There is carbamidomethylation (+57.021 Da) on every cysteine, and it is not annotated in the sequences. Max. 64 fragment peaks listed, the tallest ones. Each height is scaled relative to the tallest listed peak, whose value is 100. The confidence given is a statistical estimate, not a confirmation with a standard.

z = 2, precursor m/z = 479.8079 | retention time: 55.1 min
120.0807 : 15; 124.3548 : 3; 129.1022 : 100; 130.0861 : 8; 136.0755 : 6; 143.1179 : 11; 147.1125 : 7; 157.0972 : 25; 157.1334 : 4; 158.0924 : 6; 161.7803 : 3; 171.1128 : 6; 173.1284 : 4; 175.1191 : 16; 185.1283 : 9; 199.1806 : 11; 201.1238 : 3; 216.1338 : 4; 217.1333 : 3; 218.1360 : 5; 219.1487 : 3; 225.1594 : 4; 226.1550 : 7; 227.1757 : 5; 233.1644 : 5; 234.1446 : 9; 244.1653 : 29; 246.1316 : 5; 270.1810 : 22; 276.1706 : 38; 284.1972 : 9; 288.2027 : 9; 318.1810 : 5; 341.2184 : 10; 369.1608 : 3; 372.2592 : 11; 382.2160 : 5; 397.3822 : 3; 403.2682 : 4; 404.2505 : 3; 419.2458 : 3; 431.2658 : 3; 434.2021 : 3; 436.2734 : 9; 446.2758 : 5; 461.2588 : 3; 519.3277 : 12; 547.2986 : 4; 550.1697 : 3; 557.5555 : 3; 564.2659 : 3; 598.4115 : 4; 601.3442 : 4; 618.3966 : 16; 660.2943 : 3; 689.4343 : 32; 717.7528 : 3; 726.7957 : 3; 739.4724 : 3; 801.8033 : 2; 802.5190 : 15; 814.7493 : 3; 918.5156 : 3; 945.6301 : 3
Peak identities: y1 (147.11), y2 (244.17), y3 (372.26), y4 (519.33), y5 (618.40), y6 (689.43), y7 (802.52), b1 (157.10), b2 (270.18), b3 (341.22), y1-NH3 (130.09), y2-H2O (226.16), a1 (129.10), internal AV-CO (143.12), internal IA-CO (157.13), internal AV (171.11), internal IA (185.13), internal FK (276.17), internal IAV (284.20), internal AVF (318.18), internal IAVF (431.27), internal AVFK (446.28), immonium F (120.08)
Suggested sequence: (+43.01)-IIAVFKPK
Match probability: 99%
Cleavages seen: 7 of 7; Protein match: Phosphatidylinositol 4-kinase type 2-alpha (PI4K2A, Q9BTU6); Order taken from the database: none

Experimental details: Source species: Homo sapiens. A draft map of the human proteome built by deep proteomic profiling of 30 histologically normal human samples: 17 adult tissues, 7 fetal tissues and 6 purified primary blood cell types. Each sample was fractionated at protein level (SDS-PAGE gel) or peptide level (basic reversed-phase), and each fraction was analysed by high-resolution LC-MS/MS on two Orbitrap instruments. Experimental condition: clinical group: histologically normal; time: adult; material: natural killer cells; extract: basic reversed-phase peptide fractionation; method: basic reversed-phase fractionation, LTQ Orbitrap Elite; fraction: 09. The sample was digested using trypsin. Acquired with HCD fragmentation.